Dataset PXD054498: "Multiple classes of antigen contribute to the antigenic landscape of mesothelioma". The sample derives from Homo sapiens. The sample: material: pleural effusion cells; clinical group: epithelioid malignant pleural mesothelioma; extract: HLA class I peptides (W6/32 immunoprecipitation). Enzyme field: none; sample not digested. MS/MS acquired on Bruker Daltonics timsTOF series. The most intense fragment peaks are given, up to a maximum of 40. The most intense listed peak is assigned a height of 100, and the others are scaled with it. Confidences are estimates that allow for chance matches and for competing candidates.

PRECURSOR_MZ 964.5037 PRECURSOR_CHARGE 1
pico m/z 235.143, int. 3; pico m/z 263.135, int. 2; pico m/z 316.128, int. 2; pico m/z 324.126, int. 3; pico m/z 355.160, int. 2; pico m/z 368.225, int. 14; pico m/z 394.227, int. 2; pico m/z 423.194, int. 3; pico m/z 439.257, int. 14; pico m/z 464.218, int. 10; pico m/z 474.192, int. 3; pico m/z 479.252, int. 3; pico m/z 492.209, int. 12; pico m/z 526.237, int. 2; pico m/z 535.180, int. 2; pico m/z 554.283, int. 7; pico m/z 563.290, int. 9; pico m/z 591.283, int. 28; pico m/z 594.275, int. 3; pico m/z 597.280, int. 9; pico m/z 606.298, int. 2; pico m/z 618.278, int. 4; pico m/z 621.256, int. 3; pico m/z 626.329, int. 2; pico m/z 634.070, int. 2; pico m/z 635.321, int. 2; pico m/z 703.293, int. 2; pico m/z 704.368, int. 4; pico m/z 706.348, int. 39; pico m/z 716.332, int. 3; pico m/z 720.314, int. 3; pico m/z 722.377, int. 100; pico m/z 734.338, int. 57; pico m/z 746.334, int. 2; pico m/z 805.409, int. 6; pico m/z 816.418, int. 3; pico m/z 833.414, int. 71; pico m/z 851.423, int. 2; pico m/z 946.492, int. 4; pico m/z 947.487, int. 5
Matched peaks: 368.225 = y3 +HVL; 439.257 = y4 +A; 554.283 = y5 +D; 722.377 = y7 +PA; 851.423 = y8 +E; 526.237 = b5; 597.280 = b6 +A; 734.338 = b7 +H; 833.414 = b8 +V; 704.368 = y7-18; 716.332 = b7-18; 706.348 = a7; 805.409 = a8; 946.492 = prec-18; 947.487 = prec-17; 324.126 = int(DAH); 355.160 = int(PADA); 423.194 = int(DAHV); 492.209 = int(PADAH); 591.283 = int(PADAHV)
Putative peptide: IEPADAHVL 0.99
Modifications: none
Chemical formula: C43H69N11O14
Monoisotopic mass: 963.5025 Da
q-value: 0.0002
Source protein: N-alpha-acetyltransferase 50 (NAA50, Q9GZZ1)
Precursor neutral mass: 963.496 Da
Order taken from the database: P3-A4